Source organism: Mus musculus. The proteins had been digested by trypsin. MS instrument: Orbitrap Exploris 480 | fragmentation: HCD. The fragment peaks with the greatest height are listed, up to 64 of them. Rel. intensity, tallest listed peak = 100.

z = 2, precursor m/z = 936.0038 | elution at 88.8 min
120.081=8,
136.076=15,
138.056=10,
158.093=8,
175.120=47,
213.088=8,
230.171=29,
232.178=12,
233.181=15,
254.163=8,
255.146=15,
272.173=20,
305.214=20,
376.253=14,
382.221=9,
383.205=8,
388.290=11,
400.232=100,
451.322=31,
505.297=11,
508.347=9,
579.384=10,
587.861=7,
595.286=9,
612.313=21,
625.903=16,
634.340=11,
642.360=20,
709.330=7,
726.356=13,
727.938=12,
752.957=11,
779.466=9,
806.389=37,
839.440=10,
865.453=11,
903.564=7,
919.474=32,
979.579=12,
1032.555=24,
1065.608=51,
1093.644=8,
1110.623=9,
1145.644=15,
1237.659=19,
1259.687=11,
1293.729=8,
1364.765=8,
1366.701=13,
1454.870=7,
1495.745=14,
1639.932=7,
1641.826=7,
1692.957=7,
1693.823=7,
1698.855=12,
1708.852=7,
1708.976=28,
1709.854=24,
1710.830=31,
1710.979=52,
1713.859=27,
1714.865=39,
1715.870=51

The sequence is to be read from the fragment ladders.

From precursor m/z 936.0038 and charge 2+, the neutral mass comes to 1869.993 Da.

The y ions, taken from the C-terminus, build up from water plus a proton (19.018):
y1 175.120: +156.102 = R
y2 272.173: +97.053 = P
y3 400.232: +128.059 = Q
y5 612.313: +212.081 = a gap that may be D + P (this step gives no order)
y6 726.356: +114.043 = N
y7 839.440: +113.084 = L/I
y9 1065.608: +226.168 = a gap consistent with L/I + L/I
y11 1237.659: +172.051 = a gap that may be D + G (this step gives no order)
y12 1366.701: +129.042 = E
y13 1495.745: +129.044 = E
From the end of the y ladder to the whole peptide (MH+): 375.26 = A with the terminal +304.21

b ladder from the N-terminus, baseline proton = 1.007:
b1 376.253: +375.246 = A with the terminal +304.21
b2 505.297: +129.044 = E
b3 634.340: +129.043 = E
b5 806.389: +172.049 = a gap that may be D + G (this step gives no order)
b6 919.474: +113.085 = L/I
b7 1032.555: +113.081 = L/I
b8 1145.644: +113.089 = L/I
b9 1259.687: +114.043 = N

From these steps alone: (+304.21)-AEE<172.049>LLLN<212.081>QPR. L stands for leucine or isoleucine, which have the same mass.

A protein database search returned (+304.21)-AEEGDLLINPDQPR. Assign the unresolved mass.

GD accounts for the 172.049 gap (calc. 172.048).
PD accounts for the 212.081 gap (calc. 212.080).
Peptide mass: 1869.976 Da (calculated).

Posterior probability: 99%
Peak labels: 158.093 is y1-NH3, 175.120 is y1, 213.088 is internal PD, 254.163 is y2-H2O, 255.146 is y2-NH3, 272.173 is y2, 305.214 is intact tag, 376.253 is b1, 382.221 is y3-H2O, 383.205 is y3-NH3, 400.232 is y3, 505.297 is b2, 595.286 is y5-NH3, 612.313 is y5, 634.340 is b3, 709.330 is y6-NH3, 726.356 is y6, 806.389 is b5, 839.440 is y7, 919.474 is b6, 1032.555 is b7, 1065.608 is y9, 1145.644 is b8, 1237.659 is y11, 1259.687 is b9, 1366.701 is y12, 1495.745 is y13